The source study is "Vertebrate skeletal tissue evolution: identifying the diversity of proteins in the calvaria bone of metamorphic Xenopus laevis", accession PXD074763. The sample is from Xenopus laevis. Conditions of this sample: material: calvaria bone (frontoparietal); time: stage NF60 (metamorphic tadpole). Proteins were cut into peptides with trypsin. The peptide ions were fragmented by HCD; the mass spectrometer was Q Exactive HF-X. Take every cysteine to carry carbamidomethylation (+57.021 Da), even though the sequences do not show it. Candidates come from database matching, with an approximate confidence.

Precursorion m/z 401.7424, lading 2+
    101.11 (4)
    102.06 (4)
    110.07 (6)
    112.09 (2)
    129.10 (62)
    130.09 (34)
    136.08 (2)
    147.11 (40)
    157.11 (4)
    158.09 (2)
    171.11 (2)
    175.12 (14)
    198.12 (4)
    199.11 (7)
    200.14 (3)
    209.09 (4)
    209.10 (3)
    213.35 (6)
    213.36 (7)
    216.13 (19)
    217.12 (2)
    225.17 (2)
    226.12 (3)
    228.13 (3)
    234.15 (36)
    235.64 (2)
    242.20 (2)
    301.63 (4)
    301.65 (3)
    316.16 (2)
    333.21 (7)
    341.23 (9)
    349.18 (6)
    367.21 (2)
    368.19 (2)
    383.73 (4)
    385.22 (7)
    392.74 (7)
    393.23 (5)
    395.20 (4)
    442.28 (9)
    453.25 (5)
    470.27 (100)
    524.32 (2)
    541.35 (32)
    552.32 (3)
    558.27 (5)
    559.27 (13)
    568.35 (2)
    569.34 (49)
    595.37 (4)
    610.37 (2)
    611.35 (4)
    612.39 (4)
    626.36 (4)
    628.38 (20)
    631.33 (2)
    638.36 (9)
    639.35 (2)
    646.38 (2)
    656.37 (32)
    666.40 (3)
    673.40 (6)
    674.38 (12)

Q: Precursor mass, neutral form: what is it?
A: First m/z − 1.00728, then × 2: 801.470 Da.

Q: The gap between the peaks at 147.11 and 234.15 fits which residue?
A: The gap is 87.04, which matches serine (S), residue mass 87.03.

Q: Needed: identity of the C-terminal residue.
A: K, lysine.

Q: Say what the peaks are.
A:
mz,ion
147.11,y1 +K
234.15,y2 +S
333.21,y3 +V
646.38,y6 +LAE
341.23,b3 +RLA
470.27,b4 +E
235.64,b4++
569.34,b5 +V
656.37,b6 +S
129.10,y1-H2O
130.09,y1-NH3
216.13,y2-H2O
217.12,y2-NH3
453.25,b4-NH3
552.32,b5-NH3
638.36,b6-H2O
639.35,b6-NH3
242.20,a2
442.28,a4
541.35,a5
628.38,a6
392.74,precursor-H2O++
393.23,precursor-NH3++
101.11,immonium K
102.06,immonium E
112.09,immonium R-NH3

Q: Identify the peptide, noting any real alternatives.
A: RLAEVSK [confident]

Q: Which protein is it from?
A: Vitamin K-dependent protein C (proc.L, A0A8J0VAB2), residues 442 to 448 (other genes whose proteins hold it: 1).